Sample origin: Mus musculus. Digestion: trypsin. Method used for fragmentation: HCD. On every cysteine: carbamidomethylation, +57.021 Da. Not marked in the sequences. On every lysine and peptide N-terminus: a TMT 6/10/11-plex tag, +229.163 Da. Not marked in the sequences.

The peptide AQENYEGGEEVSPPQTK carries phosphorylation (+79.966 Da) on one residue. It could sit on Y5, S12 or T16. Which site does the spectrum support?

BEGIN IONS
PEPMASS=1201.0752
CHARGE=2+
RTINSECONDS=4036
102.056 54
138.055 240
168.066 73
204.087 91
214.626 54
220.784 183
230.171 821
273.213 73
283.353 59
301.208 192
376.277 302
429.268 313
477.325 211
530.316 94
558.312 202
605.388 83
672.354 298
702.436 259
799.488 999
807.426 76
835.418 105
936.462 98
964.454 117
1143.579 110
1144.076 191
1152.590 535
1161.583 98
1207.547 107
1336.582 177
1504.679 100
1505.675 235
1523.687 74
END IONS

The residue carrying it is S12: AQENYEGGEEVS(ph)PPQTK. Placement on S12 fits y2 at 477.325, y4 at 702.436 and y5 at 799.488; placement on T16 does not. Ion evidence (b6 at 964.454, b9 at 1207.547 and b10 at 1336.582) fits S12, not Y5.

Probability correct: 0.99
Fragment matches: {"102.056": "Imm-E", "230.171": "whole tag", "273.213": "a1", "301.208": "b1", "376.277": "y1", "429.268": "b2", "477.325": "y2", "530.316": "a3", "558.312": "b3", "605.388": "y3", "672.354": "b4", "702.436": "y4", "799.488": "y5", "807.426": "a5", "835.418": "b5", "936.462": "a6", "964.454": "b6", "1207.547": "b9", "1336.582": "b10", "1504.679": "b12-H3PO4"}